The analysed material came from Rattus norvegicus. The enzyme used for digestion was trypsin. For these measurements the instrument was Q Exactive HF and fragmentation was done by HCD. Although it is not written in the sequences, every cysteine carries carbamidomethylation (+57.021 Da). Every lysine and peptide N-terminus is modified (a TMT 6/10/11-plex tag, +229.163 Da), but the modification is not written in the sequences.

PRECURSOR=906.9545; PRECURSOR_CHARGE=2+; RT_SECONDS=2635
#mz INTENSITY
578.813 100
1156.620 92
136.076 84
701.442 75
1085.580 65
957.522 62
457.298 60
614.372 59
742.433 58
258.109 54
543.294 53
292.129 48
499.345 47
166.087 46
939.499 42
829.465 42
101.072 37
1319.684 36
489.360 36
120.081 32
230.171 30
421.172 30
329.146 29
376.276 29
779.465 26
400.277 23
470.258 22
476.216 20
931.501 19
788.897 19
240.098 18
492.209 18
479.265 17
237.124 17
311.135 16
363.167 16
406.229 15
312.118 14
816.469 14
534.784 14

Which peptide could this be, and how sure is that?
1) GIVDQSQQAYQEAF - confident, 99%

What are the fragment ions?
- 101.072: imm. Q
- 120.081: imm. F
- 136.076: imm. Y
- 166.087: y1
- 230.171: intact tag
- 237.124: y2
- 240.098: internal-QE-H2O
- 258.109: internal-QE
- 292.129: internal-YQ
- 311.135: internal-QEA-H2O
- 329.146: internal-QEA
- 363.167: internal-QAY
- 400.277: b2
- 421.172: internal-YQE
- 476.216: y4-H2O
- 492.209: internal-AYQE
- 499.345: b3
- 614.372: b4
- 742.433: b5
- 829.465: b6
- 957.522: b7
- 1085.580: b8
- 1156.620: b9
- 1319.684: b10

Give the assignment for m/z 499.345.
At m/z 499.345: b3, corresponding to the first 3 residues (GIV), charge 1+.